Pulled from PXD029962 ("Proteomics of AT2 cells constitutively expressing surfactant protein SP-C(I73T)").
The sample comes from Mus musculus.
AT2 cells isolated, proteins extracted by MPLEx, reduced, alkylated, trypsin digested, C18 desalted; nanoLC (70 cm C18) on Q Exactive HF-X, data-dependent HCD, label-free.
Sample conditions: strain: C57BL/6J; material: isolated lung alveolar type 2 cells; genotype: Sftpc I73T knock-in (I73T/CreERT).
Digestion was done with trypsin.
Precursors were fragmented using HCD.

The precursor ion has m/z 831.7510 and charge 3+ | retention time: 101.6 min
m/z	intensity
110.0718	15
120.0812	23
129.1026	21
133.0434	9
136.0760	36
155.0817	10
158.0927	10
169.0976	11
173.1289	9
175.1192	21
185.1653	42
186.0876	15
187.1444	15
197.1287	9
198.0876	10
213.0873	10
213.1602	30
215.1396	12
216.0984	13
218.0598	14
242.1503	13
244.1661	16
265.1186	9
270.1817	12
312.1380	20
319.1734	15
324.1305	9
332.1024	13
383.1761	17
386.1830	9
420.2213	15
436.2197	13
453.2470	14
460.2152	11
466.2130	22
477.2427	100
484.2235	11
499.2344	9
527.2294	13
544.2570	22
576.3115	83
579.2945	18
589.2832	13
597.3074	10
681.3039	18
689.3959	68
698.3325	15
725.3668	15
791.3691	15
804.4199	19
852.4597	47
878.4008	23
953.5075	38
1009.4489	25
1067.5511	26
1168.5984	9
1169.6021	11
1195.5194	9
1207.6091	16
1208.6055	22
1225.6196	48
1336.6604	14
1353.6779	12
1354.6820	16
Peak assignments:
133.0434 → C(cam) immonium
136.0760 → Y immonium
155.0817 → int. PG
158.0927 → y(1)-NH3
175.1192 → y(1)
185.1653 → a(2)
186.0876 → int. QG
187.1444 → int. TL-CO
197.1287 → int. TL-H2O
198.0876 → int. TN-H2O
213.1602 → b(2)
215.1396 → int. TL
216.0984 → int. TN
218.0598 → int. GC[Carbamidomethyl]
242.1503 → int. LQ
265.1186 → int. TY
270.1817 → b(3)
319.1734 → y(3)
332.1024 → int. GC[Carbamidomethyl]N
383.1761 → int. PGPM
420.2213 → y(4)
460.2152 → y(5)-NH3
477.2427 → y(5)
484.2235 → int. PGPMT
527.2294 → b(5)-NH3
544.2570 → b(5)
576.3115 → y(6)
597.3074 → int. PGPMTL
681.3039 → b(7)-NH3
689.3959 → y(7)
698.3325 → b(7)
725.3668 → y(14)-NH3++
852.4597 → y(8)
953.5075 → y(9)
1067.5511 → y(10)
1168.5984 → y(11)
1169.6021 → y(11) isotope
1207.6091 → y(12)-H2O
1208.6055 → y(12)-H2O isotope
1225.6196 → y(12)
1336.6604 → y(13)-NH3
1353.6779 → y(13)
1354.6820 → y(13) isotope
Possible identities:
1) VLGC[Carbamidomethyl]NPGPMTLQGTNTYLVGTGSR (firm, 99%)
Modifications: carbamidomethylation on C4
Molecular formula: C105H173N31O35S2
Theoretical neutral mass: 2492.2152 Da
Matched intensity: 75%
Bonds covered: 16 of 23
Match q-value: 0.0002
From protein: Endoribonuclease LACTB2 (Lactb2, Q99KR3)
Position in protein: 18-41
Organism: Mus musculus
Neutral mass: 2492.231 Da